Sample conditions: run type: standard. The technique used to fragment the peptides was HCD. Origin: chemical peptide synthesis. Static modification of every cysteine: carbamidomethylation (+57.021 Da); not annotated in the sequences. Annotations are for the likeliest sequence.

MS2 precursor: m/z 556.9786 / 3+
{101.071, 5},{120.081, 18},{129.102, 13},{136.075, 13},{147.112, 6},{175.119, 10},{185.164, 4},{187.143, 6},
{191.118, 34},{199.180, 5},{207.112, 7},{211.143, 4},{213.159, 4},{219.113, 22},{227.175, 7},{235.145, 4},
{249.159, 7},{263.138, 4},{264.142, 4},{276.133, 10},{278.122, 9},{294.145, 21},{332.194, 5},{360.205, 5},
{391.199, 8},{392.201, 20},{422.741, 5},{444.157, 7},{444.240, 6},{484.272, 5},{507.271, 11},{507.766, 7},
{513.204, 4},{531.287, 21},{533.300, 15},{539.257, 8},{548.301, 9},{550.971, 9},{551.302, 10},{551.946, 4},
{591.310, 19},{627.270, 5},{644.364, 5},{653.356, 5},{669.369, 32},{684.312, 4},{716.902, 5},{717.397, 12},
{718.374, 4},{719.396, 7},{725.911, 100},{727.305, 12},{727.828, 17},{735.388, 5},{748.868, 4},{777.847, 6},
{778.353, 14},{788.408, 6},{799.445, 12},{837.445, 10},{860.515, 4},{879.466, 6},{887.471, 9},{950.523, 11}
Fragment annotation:
147.112	y1+ +K
591.310	y6+
360.205	y7++ +K
669.369	y11++
725.911	y12++ +L
799.445	y13++ +F
533.300	y13+++
219.113	b2+ +AF
332.194	b3+ +L
950.523	b7+
129.102	y1-H2O+
887.471	y8-H2O+
444.240	y8-H2O++
716.902	y12-H2O++
717.397	y12-NH3++
191.118	a2+
550.971	precursor-H2O+++
551.302	precursor-NH3+++
120.081	immonium F
136.075	immonium Y
Call: AFLYRLWKGNVSSK
P(correct): 90%
Other candidates: -
PTMs: none; Elemental formula: C79H121N21O19; Monoisotopic mass: 1667.9148 Da; Mass error: -0.5 ppm; Matched intensity: 51%; Order not shown by the fragments: Y4-W7, G9-S13